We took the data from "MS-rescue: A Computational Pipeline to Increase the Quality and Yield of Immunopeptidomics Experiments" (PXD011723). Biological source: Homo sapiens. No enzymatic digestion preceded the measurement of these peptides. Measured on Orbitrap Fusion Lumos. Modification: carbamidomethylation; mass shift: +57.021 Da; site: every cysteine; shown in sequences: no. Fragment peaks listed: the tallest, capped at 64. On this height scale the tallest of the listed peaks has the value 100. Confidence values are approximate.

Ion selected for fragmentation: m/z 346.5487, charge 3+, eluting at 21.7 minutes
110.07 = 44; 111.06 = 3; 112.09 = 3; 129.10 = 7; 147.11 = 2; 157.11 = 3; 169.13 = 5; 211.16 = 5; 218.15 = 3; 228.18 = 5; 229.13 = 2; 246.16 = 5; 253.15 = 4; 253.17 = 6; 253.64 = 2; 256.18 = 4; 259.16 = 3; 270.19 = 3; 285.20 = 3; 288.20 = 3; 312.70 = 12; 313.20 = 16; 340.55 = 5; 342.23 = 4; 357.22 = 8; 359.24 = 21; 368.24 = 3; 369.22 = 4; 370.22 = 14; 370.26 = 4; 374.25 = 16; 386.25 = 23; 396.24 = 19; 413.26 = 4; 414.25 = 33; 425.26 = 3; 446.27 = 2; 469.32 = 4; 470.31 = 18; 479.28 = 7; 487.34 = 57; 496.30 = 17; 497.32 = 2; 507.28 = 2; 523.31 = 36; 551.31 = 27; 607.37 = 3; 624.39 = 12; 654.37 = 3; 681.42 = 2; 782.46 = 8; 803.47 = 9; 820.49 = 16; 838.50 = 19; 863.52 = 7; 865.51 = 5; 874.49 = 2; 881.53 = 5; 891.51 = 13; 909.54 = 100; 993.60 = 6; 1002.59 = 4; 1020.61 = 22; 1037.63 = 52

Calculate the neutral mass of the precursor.
Multiplying (m/z − 1.00728) by 3 gives a neutral mass of 1036.624 Da.

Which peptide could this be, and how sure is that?
1. RVGTHIRAK (0.99)

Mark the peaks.
immonium H	110.07
immonium R-17	112.09
y1-18	129.10
y1	147.11
y2	218.15
a2	228.18
b2	256.18
IR internal	270.19
a3	285.20
y5^2	312.70
b3	313.20
p-18^3	340.55
y3-17	357.22
y3	374.25
a4	386.25
b4-18	396.24
b4	414.25
b8^2	446.27
y4-18	469.32
y4-17	470.31
y4	487.34
a5	523.31
b5	551.31
y5-17	607.37
y5	624.39
y7	782.46
b7-17	803.47
b7	820.49
y8-18	863.52
y8	881.53
p	1037.63